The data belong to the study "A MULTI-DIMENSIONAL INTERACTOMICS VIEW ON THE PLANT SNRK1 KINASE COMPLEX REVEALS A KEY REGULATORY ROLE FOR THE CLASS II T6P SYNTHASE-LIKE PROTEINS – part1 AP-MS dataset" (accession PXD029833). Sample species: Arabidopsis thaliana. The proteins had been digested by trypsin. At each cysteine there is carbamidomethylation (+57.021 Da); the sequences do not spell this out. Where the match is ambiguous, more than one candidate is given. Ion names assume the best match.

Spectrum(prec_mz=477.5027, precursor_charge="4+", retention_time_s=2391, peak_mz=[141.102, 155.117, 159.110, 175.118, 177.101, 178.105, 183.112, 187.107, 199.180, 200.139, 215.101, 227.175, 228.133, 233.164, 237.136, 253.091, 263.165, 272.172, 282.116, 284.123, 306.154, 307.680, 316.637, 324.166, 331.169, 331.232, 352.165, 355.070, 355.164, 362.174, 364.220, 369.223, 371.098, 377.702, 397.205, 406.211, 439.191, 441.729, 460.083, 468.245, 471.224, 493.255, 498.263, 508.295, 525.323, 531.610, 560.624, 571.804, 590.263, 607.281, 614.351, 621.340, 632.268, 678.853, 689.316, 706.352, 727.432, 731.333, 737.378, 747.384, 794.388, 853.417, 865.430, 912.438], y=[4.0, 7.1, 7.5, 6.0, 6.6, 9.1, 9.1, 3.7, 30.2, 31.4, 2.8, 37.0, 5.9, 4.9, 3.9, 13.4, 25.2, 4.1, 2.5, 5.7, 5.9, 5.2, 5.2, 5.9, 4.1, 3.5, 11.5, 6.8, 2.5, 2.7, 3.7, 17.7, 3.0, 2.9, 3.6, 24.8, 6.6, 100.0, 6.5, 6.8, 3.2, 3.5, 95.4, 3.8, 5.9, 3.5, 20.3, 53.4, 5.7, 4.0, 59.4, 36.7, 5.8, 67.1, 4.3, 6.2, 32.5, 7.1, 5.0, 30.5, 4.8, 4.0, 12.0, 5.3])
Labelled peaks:
- y1, 175.118
- internal SV, 187.107
- a2, 200.139
- internal DV, 215.101
- b2, 228.133
- internal VH, 237.136
- internal HD, 253.091
- y4^2+, 263.165
- y2, 272.172
- internal SVH-H2O, 306.154
- internal SVH, 324.166
- y3, 369.223
- y6^2+, 377.702
- b4-NH3, 397.205
- y7^2+, 406.211
- internal SVHD, 439.191
- y8^2+, 441.729
- y4-NH3, 508.295
- y4, 525.323
- y14^3+, 531.610
- y15^3+, 560.624
- y10^2+, 571.804
- y11^2+, 621.340
- y12^2+, 678.853
- y13^2+, 747.384
- y7-NH3, 794.388
- y8-NH3, 865.430
Best match: NLSVHDVFLAGNDRPPR
Conf.: 99%
Modified residues: none | Chemical formula: C83H131N27O25 | Calculated monoisotopic mass: 1905.9809 Da | Precursor error: +0.4 ppm | Intensity explained: 54% | Bond coverage: 13 of 16 | Stretches of unproven order: N1-L2, F8-L9, N12-D13